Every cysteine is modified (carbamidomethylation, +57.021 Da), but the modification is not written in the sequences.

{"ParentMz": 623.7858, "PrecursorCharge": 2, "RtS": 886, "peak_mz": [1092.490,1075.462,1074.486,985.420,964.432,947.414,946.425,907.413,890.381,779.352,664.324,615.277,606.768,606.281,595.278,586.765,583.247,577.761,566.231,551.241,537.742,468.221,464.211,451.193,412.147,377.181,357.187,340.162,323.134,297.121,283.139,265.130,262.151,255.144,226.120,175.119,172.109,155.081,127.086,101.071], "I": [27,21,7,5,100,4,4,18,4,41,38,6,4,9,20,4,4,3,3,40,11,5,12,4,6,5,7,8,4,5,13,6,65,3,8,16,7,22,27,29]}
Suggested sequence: GPQGQDLSSDSR (confidence 0.99)
Theoretical neutral mass: 1245.5586 Da
Mass error: -1.2 ppm
Explained intensity: 93%
Precursor neutral mass: 1245.557 Da
Explained peaks: 101.07 (Q immonium); 127.09 (a2); 155.08 (b2); 175.12 (y1); 226.12 (int. PQ); 255.14 (a3); 262.15 (y2); 265.13 (b3-H2O); 283.14 (b3); 323.13 (b4-NH3); 340.16 (b4); 377.18 (y3); 451.19 (b5-NH3); 464.21 (y4); 468.22 (b5); 537.74 (y10-H2O²⁺); 551.24 (y5); 583.25 (b6); 586.77 (y11-NH3²⁺); 595.28 (y11²⁺); 615.28 (parent-NH3²⁺); 664.32 (y6); 779.35 (y7); 890.38 (y8-NH3); 907.41 (y8); 946.43 (y9-H2O); 947.41 (y9-NH3); 964.43 (y9); 985.42 (b10); 1074.49 (y10-H2O); 1075.46 (y10-NH3); 1092.49 (y10)

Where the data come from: The sample: run type: standard. Ions fragmented via HCD. The sample consists of synthetic peptides.